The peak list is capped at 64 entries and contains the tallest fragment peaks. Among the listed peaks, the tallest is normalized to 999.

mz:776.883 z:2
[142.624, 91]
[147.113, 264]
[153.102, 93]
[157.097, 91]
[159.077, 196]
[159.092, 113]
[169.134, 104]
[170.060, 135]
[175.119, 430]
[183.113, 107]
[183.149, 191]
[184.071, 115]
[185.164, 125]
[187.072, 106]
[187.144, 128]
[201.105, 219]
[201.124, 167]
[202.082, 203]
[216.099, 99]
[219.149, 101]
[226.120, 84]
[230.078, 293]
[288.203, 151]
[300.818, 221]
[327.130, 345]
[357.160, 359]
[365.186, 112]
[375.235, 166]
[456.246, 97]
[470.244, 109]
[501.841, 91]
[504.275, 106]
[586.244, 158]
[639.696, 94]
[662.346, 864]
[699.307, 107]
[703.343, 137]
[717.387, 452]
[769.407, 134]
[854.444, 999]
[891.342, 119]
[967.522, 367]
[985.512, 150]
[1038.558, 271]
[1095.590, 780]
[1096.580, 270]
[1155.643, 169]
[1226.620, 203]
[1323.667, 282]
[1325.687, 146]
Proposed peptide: NDPMGAIHNVESLR
Conf.: high, 99%
Alternatives: none
Mods: none
Intensity explained: 62%
Protein match: Mitochondrial chaperone BCS1 (Bcs1l, A6JVV4)
Location: 405-418
Observed mass: 1551.751 Da
Order taken from the database: N1-D2, N9-V10
Marked peaks: 175.119 (y1), 183.113 (internal SL-H2O), 201.124 (internal SL), 202.082 (a2), 230.078 (b2), 288.203 (y2), 327.130 (b3), 357.160 (internal PMGA), 375.235 (y3), 470.244 (internal PMGAI), 504.275 (y4), 662.346 (y12²⁺), 699.307 (b7), 717.387 (y6), 854.444 (y7), 967.522 (y8), 1038.558 (y9), 1095.590 (y10), 1226.620 (y11), 1323.667 (y12)

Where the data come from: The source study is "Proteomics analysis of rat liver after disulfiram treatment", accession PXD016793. Source species: Rattus norvegicus. Experimental condition: strain: Sprague-Dawley; material: liver; treatment: none (standard diet alone); dose: 0 mg/kg body weight; medium: standard diet; time: 12 weeks. Enzymatic digestion was performed using trypsin. MS instrument: Q Exactive | fragmentation: HCD.